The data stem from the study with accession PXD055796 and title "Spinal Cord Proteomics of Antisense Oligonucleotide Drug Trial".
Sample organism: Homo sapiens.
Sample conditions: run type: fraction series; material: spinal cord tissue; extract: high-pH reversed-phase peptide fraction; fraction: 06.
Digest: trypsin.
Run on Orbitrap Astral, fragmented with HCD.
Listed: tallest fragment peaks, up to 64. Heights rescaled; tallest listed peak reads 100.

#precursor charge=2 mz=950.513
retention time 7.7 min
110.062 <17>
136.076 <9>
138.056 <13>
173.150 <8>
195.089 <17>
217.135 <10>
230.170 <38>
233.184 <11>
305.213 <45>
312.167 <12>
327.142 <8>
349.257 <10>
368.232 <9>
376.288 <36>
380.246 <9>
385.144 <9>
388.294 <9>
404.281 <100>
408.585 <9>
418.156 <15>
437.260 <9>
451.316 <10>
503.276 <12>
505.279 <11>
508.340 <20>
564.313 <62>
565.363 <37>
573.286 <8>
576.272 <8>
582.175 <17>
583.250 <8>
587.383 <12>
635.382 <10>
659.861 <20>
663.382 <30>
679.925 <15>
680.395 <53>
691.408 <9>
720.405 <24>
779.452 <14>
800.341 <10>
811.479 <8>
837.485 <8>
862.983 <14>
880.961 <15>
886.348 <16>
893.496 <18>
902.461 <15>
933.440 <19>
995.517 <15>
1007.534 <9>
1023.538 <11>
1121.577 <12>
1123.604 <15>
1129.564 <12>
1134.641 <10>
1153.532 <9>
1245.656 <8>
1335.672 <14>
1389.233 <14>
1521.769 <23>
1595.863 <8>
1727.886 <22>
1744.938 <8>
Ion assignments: 451.32 = y1; 508.34 = y2; 565.36 = y3; 680.40 = y4; 779.45 = y5; 893.50 = y6; 404.28 = b1; 564.31 = b2; 663.38 = b3; 720.41 = b4; 1007.53 = b6; 1121.58 = b7; 1335.67 = b9; 659.86 = y10-H2O 2+; 376.29 = a1; 635.38 = a3; 305.21 = whole tag
Sequences that fit:
  (tmtpro)-VC(cam)VGTWNVN(deam)GGK(tmtpro), probability 99%
PTMs: a TMTpro tag on the N-terminus, carbamidomethylation on C2, deamidation on N9 and a TMTpro tag on K12 | Elemental formula: C71[13C]14H136N18[15N]4O24S | Calculated mass: 1899.0170 Da | Intensity explained: 47% | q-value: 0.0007 | Source protein: Synaptojanin-1 (SYNJ1, O43426) | Position in protein: 535-546